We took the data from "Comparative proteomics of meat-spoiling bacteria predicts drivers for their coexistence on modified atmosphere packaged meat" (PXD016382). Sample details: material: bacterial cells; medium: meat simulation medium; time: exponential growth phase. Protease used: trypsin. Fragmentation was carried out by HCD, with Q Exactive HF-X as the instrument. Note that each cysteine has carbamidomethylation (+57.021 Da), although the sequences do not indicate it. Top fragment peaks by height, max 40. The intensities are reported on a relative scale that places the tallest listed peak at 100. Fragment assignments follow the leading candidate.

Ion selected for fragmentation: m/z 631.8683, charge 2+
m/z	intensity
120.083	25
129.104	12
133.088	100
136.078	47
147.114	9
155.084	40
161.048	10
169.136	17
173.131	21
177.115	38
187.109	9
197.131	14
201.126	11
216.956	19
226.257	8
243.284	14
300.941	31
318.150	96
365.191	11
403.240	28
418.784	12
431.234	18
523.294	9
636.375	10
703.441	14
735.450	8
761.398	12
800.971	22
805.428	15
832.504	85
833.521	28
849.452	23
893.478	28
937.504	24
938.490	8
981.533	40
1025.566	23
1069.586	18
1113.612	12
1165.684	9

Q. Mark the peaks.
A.
120.083  F immonium
129.104  y(1)-H2O
136.078  Y immonium
147.114  y(1)
155.084  b(2)
318.150  b(3)
403.240  a(4)
431.234  b(4)
523.294  y(4)
636.375  y(5)
735.450  y(6)
832.504  y(7)
1165.684  y(10)

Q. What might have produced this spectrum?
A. PGYLPVLTQFK
Estimated confidence: 99%

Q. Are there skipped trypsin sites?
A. Zero.

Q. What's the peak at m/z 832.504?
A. Peak m/z 832.504 -> y(7): the last 7 residues (PVLTQFK), charge 1+.